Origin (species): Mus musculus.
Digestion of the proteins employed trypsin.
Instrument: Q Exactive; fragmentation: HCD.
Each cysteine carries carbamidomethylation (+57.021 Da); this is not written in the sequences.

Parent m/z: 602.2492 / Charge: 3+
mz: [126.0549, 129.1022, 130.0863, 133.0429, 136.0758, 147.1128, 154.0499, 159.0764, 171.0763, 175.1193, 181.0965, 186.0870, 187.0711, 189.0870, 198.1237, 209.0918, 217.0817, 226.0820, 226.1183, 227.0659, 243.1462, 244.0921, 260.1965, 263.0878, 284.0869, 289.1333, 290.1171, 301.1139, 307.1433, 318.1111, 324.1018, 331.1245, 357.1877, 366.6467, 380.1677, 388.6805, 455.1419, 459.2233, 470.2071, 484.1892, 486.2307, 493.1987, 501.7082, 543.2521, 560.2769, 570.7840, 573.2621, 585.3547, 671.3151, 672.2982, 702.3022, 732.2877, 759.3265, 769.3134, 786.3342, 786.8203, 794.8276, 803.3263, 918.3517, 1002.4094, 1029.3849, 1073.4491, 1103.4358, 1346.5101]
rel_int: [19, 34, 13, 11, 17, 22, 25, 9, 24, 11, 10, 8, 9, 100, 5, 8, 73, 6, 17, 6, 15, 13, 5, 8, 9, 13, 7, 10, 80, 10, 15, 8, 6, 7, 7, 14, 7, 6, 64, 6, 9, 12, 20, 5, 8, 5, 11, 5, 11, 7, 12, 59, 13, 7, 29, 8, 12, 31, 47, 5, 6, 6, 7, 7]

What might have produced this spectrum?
{"SENKNEGQDAMMYCK": "99%"}

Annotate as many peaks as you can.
{"129.10": "y1-18", "130.09": "y1-17", "133.04": "C(cam) immonium", "136.08": "Y immonium", "147.11": "y1", "159.08": "int EG-28", "186.09": "int GQ", "187.07": "int EG", "189.09": "a2", "217.08": "b2", "226.08": "int EN-18", "243.15": "int NK", "244.09": "int EN", "263.09": "int MM", "289.13": "y2-18", "290.12": "y2-17", "301.11": "int NEG", "307.14": "y2", "318.11": "int DAM", "324.10": "int YC", "331.12": "b3", "357.19": "int NKN", "366.65": "y5(2+)", "380.17": "b7(2+)", "455.14": "int MYC", "459.22": "b4", "470.21": "y3", "486.23": "int ENKN", "493.20": "b9-17(2+)", "501.71": "b9(2+)", "573.26": "b5", "702.30": "b6", "732.29": "y5", "759.33": "b7", "794.83": "y13(2+)", "803.33": "y6", "918.35": "y7", "1002.41": "b9", "1029.38": "y8-17", "1073.45": "b10", "1103.44": "y9", "1346.51": "y11"}

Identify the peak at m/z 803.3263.
The annotation at m/z 803.3263 is y6, which stands for the last 6 residues (AMMYCK), charge 1+.